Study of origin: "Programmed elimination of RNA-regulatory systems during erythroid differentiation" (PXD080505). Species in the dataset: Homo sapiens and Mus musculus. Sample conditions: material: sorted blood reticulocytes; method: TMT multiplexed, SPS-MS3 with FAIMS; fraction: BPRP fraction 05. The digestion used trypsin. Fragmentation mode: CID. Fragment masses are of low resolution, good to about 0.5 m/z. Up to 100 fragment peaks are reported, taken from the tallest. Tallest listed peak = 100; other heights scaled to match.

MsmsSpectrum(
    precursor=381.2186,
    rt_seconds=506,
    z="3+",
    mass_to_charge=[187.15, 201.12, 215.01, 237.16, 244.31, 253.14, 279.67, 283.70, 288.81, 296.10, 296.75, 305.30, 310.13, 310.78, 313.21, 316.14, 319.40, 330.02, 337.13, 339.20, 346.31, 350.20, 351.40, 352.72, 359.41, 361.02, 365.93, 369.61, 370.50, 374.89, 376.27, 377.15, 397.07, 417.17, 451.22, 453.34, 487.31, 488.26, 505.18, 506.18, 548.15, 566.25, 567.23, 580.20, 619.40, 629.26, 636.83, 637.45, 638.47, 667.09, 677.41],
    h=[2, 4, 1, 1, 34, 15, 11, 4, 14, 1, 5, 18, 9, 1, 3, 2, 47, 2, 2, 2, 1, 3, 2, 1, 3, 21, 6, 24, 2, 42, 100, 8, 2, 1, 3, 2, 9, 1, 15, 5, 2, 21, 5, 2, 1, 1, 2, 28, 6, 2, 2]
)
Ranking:
#1 [+42.0106]-AAVQAPGEK[+229.1629] | 85%
Modifications: acetylation on the N-terminus and a TMT 6/10/11-plex tag on K9; Formula: C47[13C]4H85N12[15N]O16; Calculated monoisotopic mass: 1140.6342 Da; Mass error: -0.2 ppm; Explained intensity: 58%; Backbone bonds with an ion: 3 of 8; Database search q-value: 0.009; From protein: UbiA prenyltransferase domain-containing protein 1 (Ubiad1, Q9DC60); Protein positions: 2-10; Measured neutral mass: 1140.634 Da
Identified fragments: 253.14 = y2++ | 310.13 = b7-H2O++ | 319.40 = b7++ | 365.93 = y5++ | 374.89 = b8-H2O++ | 376.27 = y1 | 377.15 = y1 iso1 | 487.31 = y2-H2O | 488.26 = y2-H2O iso1 | 505.18 = y2 | 506.18 = y2 iso1 | 637.45 = b7 | 638.47 = b7 iso1